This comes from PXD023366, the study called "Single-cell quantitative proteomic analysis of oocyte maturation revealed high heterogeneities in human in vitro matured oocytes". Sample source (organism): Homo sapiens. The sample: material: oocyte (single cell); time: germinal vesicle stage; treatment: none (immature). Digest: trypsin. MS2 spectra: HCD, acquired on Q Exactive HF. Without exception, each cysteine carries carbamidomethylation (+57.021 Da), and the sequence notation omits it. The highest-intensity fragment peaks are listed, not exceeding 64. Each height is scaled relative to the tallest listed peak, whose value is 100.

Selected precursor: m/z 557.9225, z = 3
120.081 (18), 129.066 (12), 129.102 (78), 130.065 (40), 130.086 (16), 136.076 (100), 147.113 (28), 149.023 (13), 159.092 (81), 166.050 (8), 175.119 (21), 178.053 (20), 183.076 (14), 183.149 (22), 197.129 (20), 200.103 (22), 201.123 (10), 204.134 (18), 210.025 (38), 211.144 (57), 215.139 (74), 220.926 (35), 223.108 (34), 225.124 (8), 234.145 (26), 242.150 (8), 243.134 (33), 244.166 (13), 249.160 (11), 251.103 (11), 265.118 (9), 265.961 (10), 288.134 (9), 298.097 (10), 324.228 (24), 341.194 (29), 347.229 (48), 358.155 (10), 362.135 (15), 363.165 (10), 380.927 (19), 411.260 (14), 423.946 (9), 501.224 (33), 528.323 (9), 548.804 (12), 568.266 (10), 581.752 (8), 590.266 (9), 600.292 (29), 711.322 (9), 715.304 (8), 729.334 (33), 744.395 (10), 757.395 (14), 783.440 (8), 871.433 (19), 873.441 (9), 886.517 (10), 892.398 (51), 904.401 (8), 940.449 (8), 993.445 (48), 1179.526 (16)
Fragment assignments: 147.11: y1 +K; 204.13: y2 +G; 341.19: y3 +H; 501.22: y4 +C; 600.29: y5 +V; 729.33: y6 +E; 892.40: y7 +Y; 993.45: y8 +T; 1179.53: y9 +W; 590.27: y9++; 243.13: b2 +IE; 129.10: y1-H2O; 130.09: y1-NH3; 711.32: y6-H2O; 581.75: y9-NH3++; 225.12: b2-H2O; 215.14: a2; 223.11: internal SY-CO; 251.10: internal SY; 265.12: internal TY; 288.13: internal WT; 298.10: internal CH; 136.08: Imm-Y; 159.09: Imm-W
Candidates: {"IESYWTYEVCHGK": "99%"}
Modified residues: only the fixed ones | Molecular formula: C76H106N18O23S | Monoisotopic mass: 1670.7399 Da | Precursor error: +3.5 ppm | Matched intensity: 53% | Bonds covered: 10 of 12 | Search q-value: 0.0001 | Source protein: Endoplasmic reticulum lectin 1 (ERLEC1, Q96DZ1) | Organism: Homo sapiens | Measured neutral mass: 1670.746 Da
Apparently also in the isolation window: HWPFM[Oxidation]VVNDAGRPK/3 at m/z 557.28, with 244.17: y2; 528.32: y5; 568.27: b4; 715.30: b5; 757.40: y7